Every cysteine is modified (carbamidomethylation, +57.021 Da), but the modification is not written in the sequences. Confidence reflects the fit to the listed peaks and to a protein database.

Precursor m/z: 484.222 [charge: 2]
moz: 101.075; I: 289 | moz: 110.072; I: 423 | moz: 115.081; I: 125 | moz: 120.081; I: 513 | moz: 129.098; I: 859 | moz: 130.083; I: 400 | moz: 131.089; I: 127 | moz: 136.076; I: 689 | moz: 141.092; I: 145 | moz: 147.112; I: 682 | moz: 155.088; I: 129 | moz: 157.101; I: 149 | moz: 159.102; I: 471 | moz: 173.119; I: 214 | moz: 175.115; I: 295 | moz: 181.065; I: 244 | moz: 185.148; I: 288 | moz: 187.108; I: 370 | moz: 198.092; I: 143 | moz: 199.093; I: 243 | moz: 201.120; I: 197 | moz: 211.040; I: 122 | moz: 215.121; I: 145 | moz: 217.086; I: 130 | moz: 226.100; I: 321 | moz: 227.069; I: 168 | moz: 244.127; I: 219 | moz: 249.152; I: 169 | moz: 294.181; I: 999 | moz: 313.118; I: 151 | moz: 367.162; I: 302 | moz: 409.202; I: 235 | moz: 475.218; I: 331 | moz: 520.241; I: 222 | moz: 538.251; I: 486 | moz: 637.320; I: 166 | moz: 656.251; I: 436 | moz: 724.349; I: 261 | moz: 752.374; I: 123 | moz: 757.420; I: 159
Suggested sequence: QDSVEDFK
Reliability: confident
Next best: -
Modifications: none
Calculated monoisotopic mass: 966.4294 Da
Matched intensity: 38%
From protein: Keratin, type II cytoskeletal 4 (KRT4, P19013)
Location: 217-224
Species: Homo sapiens
Cleavage: one end was not made by the enzyme
Residues the ladder does not order: Q1-D2
Marked peaks: 294.18 = y2, 147.11 = y1, 120.08 = F immonium, 538.25 = y4, 656.25 = b6-H2O, 475.22 = p-H2O++, 724.35 = y6, 409.20 = y3, 520.24 = y4-H2O, 227.07 = b2-NH3, 637.32 = y5, 313.12 = b3-H2O

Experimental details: Origin (species): Homo sapiens. Experimental condition: material: saliva. Proteins were proteolysed with trypsin. Instrument = Q Exactive.